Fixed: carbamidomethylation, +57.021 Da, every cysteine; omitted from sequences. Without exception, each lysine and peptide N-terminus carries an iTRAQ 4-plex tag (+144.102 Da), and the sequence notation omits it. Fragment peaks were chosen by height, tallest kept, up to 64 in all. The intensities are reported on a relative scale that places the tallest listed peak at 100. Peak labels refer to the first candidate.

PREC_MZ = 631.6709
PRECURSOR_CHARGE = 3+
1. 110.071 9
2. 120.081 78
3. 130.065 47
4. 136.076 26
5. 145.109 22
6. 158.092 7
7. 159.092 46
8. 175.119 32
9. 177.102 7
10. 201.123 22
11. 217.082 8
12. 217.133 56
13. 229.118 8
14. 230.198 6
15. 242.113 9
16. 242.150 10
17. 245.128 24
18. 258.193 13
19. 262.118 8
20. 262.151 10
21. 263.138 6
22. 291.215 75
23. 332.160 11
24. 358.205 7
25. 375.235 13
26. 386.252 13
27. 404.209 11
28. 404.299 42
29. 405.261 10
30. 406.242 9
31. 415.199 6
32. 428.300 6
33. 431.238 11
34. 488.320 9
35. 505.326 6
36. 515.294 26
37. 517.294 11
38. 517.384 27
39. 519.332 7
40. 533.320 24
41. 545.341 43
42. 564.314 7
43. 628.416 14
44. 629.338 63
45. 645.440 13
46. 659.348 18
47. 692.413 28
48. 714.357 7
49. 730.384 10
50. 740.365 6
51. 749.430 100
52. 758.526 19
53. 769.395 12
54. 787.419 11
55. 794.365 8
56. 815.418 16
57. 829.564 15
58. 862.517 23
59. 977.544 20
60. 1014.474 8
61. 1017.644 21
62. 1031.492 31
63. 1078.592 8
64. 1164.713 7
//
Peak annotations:
* 120.081 = imm. F
* 145.109 = cleaved tag
* 158.092 = y1-NH3
* 159.092 = imm. W
* 175.119 = y1
* 201.123 = internal LS
* 217.082 = internal TD
* 229.118 = internal DI
* 230.198 = a1
* 245.128 = y2-NH3
* 258.193 = b1
* 262.118 = internal GFG
* 262.151 = y2
* 358.205 = y3-NH3
* 375.235 = y3
* 386.252 = b2
* 488.320 = y4
* 515.294 = b3
* 545.341 = y5
* 629.338 = b4
* 692.413 = y6
* 749.430 = y7
* 787.419 = a5
* 815.418 = b5
* 862.517 = y8
* 977.544 = y9
* 1014.474 = b7-NH3
* 1031.492 = b7
* 1078.592 = y10
Call: LQENWTDIGFGILSR 99%
PTMs: only the fixed ones | Calculated monoisotopic mass: 1891.9914 Da | Backbone bonds with an ion: 14 of 14 | Protein match: Axonemal dynein light chain domain-containing protein 1 (Axdnd1, Q3UZ57) | Residues: 548-562 | Protein's organism: Mus musculus | Precursor neutral mass: 1891.991 Da | Order taken from the database: none

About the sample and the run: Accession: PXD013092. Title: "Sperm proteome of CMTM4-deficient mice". Organism of origin: Mus musculus. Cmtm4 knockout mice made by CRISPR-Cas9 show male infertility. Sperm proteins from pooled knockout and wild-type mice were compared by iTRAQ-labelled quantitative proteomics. Recorded for this sample: material: sperm; itraq mix: Cmtm4 knockout and wild type. Digestion: trypsin. MS instrument: Q Exactive.